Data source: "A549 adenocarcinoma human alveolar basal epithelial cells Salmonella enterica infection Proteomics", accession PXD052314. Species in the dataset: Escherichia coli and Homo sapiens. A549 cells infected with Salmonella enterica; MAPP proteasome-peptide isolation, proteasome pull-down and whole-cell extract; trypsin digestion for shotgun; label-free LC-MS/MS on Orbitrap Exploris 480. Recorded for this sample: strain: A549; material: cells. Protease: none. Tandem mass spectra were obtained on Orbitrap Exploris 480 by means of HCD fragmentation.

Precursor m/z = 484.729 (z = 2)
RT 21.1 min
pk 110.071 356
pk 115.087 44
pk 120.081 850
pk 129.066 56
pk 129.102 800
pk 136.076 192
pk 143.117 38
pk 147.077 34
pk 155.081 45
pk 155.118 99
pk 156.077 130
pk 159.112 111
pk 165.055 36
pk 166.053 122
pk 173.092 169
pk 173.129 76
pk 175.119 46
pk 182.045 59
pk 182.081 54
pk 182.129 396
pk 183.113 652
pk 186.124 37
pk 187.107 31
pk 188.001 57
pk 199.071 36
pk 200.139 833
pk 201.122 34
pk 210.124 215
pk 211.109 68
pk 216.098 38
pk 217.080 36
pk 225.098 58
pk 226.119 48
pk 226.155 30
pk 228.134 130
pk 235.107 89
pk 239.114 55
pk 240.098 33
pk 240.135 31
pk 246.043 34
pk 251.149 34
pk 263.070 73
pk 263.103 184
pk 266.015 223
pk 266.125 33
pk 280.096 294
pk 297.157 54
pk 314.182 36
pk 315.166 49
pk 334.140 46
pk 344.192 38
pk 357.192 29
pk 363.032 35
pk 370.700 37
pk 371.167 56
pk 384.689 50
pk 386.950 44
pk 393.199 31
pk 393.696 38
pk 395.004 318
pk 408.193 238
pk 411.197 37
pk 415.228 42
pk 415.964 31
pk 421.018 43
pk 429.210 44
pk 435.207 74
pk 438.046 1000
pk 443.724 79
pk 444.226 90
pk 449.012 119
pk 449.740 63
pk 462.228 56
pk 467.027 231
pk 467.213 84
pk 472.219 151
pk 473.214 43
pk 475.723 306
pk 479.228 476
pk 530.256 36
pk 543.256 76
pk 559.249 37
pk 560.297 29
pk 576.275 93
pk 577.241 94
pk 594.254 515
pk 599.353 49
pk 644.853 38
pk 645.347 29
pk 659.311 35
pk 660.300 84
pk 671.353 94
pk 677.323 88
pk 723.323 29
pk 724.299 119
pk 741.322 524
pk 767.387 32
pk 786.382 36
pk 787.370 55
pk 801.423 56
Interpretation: QVFDAKNM[Oxidation]
Certainty: high, 99%
Molecular formula: C41H65N11O14S | Theoretical neutral mass: 967.4433 Da | Bonds covered: 6 of 7 | Source protein: Tubulin beta chain (TUBB, P07437) | Position in protein: 292-299 | Taxon: Homo sapiens | Neutral mass: 967.443 Da
Peaks accounted for:
120.08	immonium F
166.05	y1
200.14	a2
210.12	b2-18
211.11	b2-17
216.10	y2-64
228.13	b2
263.07	y2-17
280.10	y2
314.18	AKN internal
315.17	DAK internal
334.14	FDA internal
344.19	y3-64
357.19	b3-18
371.17	y6(2+)
393.20	b7-18(2+)
393.70	b7-17(2+)
408.19	y3
415.23	y4-64
429.21	DAKN internal
472.22	b4-18
475.72	precursor-18(2+)
479.23	y4
530.26	y5-64
543.26	b5-18
594.25	y5
671.35	b6-18
677.32	y6-64
724.30	y6-17
741.32	y6
786.38	b7-17